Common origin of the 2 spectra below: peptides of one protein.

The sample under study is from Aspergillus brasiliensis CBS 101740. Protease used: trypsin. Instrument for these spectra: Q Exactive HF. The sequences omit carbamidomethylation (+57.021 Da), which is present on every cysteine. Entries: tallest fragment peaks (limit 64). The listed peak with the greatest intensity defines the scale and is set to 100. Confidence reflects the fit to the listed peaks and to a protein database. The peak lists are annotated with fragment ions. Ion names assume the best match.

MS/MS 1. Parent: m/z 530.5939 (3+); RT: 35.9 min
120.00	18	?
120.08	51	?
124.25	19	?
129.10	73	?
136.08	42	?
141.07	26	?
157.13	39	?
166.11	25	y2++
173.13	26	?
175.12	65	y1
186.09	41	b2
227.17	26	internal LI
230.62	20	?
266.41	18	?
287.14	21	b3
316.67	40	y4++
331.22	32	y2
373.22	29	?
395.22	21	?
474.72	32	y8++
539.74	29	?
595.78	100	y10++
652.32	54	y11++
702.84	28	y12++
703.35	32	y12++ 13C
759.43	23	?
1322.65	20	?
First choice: ANTLIESGGDWDRR (99%)

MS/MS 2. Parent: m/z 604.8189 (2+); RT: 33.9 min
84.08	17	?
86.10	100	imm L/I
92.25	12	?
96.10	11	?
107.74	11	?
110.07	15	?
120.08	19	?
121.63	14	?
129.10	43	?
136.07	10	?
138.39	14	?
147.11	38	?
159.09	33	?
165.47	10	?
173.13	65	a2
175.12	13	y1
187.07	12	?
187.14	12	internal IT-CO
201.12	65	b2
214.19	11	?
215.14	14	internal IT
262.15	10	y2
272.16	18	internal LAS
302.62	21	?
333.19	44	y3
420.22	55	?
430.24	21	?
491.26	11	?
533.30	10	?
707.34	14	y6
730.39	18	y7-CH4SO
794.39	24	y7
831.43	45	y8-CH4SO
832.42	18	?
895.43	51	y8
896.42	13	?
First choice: SLITSNM(+15.99)LASR (99%)

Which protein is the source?
PCI domain-containing protein (ASPBRDRAFT_190948, A0A1L9V1I8).

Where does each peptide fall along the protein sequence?
SLITSNMLASR (77-87), ANTLIESGGDWDRR (196-209).

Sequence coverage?
25 out of 488 residues (5%).